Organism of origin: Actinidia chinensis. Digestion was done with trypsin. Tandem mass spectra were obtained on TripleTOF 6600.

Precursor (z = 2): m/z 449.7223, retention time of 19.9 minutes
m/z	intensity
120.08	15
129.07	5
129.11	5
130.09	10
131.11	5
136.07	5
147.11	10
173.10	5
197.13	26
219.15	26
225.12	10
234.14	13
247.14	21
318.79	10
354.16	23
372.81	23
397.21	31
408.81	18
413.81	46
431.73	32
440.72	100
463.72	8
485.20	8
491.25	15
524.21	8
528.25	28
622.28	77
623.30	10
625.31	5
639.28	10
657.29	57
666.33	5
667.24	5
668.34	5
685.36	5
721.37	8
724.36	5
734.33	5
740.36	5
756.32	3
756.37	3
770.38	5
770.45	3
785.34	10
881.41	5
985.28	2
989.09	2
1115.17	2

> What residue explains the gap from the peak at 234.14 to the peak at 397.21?
The gap equals 163.07 and corresponds to tyrosine (Y), which has a residue mass of 163.06.

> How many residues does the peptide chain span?
Length: 7 residues.

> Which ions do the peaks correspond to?
m/z 147.11: y1
m/z 234.14: y2
m/z 397.21: y3
m/z 528.25: y4
m/z 657.29: y5
m/z 130.09: y1-NH3
m/z 639.28: y5-H2O
m/z 225.12: b2-NH3
m/z 354.16: b3-NH3
m/z 485.20: b4-NH3
m/z 440.72: precursor-H2O++
m/z 136.07: Y immonium

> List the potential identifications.
  QIEMYSK [near certain]

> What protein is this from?
Formate--tetrahydrofolate ligase (CEY00_Acc26131, A0A2R6PQP6), residues 578 to 584; it is shared, with other genes numbering 1.

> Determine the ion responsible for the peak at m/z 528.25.
Identity of m/z 528.25: y4 - the last 4 residues (MYSK), charge 1+.